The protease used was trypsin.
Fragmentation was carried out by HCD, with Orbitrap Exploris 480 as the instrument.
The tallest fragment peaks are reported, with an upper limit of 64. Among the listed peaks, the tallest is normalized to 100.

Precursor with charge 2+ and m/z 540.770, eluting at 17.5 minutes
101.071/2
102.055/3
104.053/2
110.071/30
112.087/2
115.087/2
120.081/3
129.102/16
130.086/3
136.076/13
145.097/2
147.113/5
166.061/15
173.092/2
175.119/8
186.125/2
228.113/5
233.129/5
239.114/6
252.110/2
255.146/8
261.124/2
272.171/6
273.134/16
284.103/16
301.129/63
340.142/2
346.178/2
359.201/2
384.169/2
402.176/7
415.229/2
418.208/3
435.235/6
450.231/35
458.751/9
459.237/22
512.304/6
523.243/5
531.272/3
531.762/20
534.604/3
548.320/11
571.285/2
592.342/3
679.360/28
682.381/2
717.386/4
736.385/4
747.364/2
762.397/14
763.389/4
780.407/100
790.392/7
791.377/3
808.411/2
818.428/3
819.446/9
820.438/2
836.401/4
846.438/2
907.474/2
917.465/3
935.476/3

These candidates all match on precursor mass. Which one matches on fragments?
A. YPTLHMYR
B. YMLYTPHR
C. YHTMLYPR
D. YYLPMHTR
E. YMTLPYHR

Candidate C. Ion types: b and y; matched: 4 for A, 3 for B, 10 for C, 3 for D and 3 for E.

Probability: 99%
Fragment annotation:
104.053: imm(M)
110.071: imm(H)
112.087: imm(R-NH3)
136.076: imm(Y)
175.119: y1+
233.129: int YP-CO
239.114: int HT
255.146: y2-NH3+
261.124: int YP
272.171: y2+
273.134: a2+
301.129: b2+
346.178: int TML
384.169: b3-H2O+
402.176: b3+
418.208: y3-NH3+
435.235: y3+
450.231: y7-H2O++
459.237: y7++
531.762: p-H2O++
548.320: y4+
679.360: y5+
762.397: y6-H2O+
780.407: y6+
917.465: y7+